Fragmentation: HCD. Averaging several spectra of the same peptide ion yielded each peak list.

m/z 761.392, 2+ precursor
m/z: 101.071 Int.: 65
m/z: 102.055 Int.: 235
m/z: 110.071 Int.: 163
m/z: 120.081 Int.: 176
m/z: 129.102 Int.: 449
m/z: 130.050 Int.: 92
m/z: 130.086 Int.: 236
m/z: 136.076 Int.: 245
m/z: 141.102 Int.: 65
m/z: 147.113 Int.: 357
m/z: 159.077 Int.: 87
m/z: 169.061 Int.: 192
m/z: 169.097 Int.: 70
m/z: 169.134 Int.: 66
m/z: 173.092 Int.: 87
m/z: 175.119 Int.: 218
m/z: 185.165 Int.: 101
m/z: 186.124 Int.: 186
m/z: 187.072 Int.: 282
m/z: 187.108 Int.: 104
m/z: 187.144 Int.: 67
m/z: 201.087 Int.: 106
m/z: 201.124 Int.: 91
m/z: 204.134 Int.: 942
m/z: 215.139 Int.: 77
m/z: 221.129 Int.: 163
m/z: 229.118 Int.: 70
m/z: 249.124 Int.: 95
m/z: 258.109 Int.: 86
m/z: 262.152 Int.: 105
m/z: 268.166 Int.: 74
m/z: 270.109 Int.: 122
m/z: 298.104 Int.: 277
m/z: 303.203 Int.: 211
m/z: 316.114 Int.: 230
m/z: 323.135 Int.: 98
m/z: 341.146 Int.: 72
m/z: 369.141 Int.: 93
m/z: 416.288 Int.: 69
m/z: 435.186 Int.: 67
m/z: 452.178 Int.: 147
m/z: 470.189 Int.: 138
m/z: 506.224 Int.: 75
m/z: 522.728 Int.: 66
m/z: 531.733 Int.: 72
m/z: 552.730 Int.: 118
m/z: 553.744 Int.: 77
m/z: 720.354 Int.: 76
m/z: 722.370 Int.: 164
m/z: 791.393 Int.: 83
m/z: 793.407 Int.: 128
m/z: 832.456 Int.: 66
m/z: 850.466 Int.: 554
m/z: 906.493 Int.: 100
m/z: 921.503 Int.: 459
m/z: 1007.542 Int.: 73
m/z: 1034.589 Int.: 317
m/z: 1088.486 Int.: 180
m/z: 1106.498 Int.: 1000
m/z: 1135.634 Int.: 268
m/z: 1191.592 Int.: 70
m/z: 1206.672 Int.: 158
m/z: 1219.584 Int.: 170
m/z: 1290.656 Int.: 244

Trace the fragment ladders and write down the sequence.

The precursor at m/z 761.392, charge 2+, has a neutral mass of 1520.769 Da.

Take water plus a proton (19.018) as the start and read the y series from the C-terminus:
y1 147.113: +128.095 = K
y2 204.134: +57.021 = G
y3 303.203: +99.069 = V
y4 416.288: +113.085 = L/I
y? 850.466: +434.178 = a gap (residues unknown)
y? 921.503: +71.037 = A
y? 1034.589: +113.086 = L/I
y? 1135.634: +101.045 = T
y? 1206.672: +71.038 = A
Remainder from the last y ion to MH+: 315.10 = a mass that would fit E + W

The b series is read from the N-terminus and starts from a proton (1.007):
b? 187.072: +186.065 = a mass that would fit W, or A + D, or E + G
b? 316.114: +129.042 = E
b? 1106.498: +790.384 = a gap (residues unknown)
b? 1219.584: +113.086 = L/I
From the end of the b ladder to the whole peptide (MH+, less water): 284.18 = a mass that would fit K + R

So far the sequence reads [gap 186.065]EATLA[gap 434.178]LVGK, with masses in place of the unread parts. L is written for L/I.

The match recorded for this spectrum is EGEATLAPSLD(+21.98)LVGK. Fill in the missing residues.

The gap of 186.065 is EG, calculated 186.064.
The gap of 434.178 is PSLD(+21.98), calculated 434.178.
Total: 1520.770 Da calculated, 1520.769 Da from the precursor.

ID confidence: confident
Assigned peaks:
y1: 147.11
y2: 204.13
y3: 303.20
y4: 416.29
y8: 850.47
y9: 921.50
y10: 1034.59
y11: 1135.63
y12: 1206.67
b2: 187.07
b3: 316.11
b11: 1106.50
b12: 1219.58
y1-H2O: 129.10
y1-NH3: 130.09
y2-H2O: 186.12
y2-NH3: 187.11
y8-H2O: 832.46
b2-H2O: 169.06
b3-H2O: 298.10
b4-H2O: 369.14
b5-H2O: 470.19
b11-H2O: 1088.49
a1: 102.06
a2: 159.08
a12: 1191.59
internal AP-CO: 141.10
internal AP: 169.10
internal AT: 173.09
internal TL-CO: 187.14
internal EA: 201.09
internal SL: 201.12
internal TL: 215.14
internal GEA: 258.11
internal PSLD(+21.98): 435.19